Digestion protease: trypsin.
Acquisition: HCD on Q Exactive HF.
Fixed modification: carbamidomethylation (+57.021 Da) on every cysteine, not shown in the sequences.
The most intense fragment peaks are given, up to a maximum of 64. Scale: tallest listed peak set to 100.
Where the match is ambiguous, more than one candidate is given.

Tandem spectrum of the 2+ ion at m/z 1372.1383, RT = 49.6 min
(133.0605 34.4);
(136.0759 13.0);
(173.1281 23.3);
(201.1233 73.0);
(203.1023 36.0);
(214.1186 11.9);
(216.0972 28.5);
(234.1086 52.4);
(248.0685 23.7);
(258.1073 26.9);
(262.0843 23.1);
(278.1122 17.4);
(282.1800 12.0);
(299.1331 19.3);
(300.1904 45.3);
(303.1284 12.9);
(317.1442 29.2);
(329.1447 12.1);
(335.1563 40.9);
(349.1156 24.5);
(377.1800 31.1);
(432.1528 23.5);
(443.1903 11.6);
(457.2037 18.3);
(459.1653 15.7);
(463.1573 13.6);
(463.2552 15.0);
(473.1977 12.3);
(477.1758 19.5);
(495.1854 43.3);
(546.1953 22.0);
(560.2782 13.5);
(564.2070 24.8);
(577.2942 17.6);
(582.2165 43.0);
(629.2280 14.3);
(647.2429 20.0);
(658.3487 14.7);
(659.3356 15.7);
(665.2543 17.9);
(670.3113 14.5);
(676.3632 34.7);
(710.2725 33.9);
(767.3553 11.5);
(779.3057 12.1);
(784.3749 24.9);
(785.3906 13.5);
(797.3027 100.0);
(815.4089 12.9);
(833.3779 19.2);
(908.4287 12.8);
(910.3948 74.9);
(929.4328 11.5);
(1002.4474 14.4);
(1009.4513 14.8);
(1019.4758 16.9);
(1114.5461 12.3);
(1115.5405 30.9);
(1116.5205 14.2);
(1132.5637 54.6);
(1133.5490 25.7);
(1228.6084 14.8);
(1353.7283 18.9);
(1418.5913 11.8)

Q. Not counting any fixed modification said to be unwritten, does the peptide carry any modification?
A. No reportable modification.

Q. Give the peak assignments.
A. 133.06 y_1+ | 234.11 y_2+ | 335.16 y_3+ | 495.19 y_4+ | 582.22 y_5+ | 710.27 y_7+ | 797.30 y_8+ | 910.39 y_9+ | 1009.45 y_10+ | 201.12 b_2+ | 300.19 b_3+ | 463.26 b_4+ | 577.29 b_5+ | 676.36 b_6+ | 1019.48 b_9+ | 1132.56 b_10+ | 216.10 y_2-H2O+ | 317.14 y_3-H2O+ | 477.18 y_4-H2O+ | 564.21 y_5-H2O+ | 779.31 y_8-H2O+ | 282.18 b_3-H2O+ | 560.28 b_5-NH3+ | 658.35 b_6-H2O+ | 659.34 b_6-NH3+ | 1002.45 b_9-NH3+ | 1114.55 b_10-H2O+ | 1115.54 b_10-NH3+ | 1228.61 b_11-NH3+ | 173.13 a_2+ | 203.10 internal-TT | 214.12 internal-NV | 248.07 internal-SC | 262.08 internal-CT | 278.11 internal-YN | 303.13 internal-SGAS | 329.14 internal-VND | 349.12 internal-SCT | 377.18 internal-VYN | 443.19 internal-NVND | 457.20 internal-NDNI | 136.08 imm Y

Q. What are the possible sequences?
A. TVVYNVNDNILDGSETVISGASCTTN
Probability: 0.99

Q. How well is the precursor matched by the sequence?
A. Since the calculated m/z is 1372.1400, the error works out to -1.2 ppm.

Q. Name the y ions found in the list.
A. y1, y2, y3, y4, y5, y7, y8, y9 and y10.